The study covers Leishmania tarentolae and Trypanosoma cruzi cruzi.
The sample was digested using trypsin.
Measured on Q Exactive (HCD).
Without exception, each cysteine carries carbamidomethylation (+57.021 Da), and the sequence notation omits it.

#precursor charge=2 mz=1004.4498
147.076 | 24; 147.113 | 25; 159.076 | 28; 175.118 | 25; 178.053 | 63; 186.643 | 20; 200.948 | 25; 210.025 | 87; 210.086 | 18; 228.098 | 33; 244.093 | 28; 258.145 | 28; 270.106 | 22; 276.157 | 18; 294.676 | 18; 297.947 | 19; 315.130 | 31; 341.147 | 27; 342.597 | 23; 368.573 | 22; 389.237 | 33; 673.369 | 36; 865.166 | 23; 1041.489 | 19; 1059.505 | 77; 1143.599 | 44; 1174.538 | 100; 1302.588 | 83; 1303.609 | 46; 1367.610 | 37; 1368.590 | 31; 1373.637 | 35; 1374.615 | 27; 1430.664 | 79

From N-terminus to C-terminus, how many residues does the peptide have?
Residue count: 21.

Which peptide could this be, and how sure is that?
ASSSSSAGAGAN(+0.98)GVDDHFLEK [99%]

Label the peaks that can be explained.
147.113 y1, 159.076 b2, 228.098 b3-H2O, 244.093 internal GAN(+0.98), 258.145 y2-H2O, 276.157 y2, 315.130 b4-H2O, 389.237 y3, 673.369 y5, 1041.489 y9-H2O, 1059.505 y9, 1174.538 y10, 1302.588 y12, 1373.637 y13, 1430.664 y14

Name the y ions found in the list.
y1, y2, y3, y5, y9, y10, y12, y13 and y14.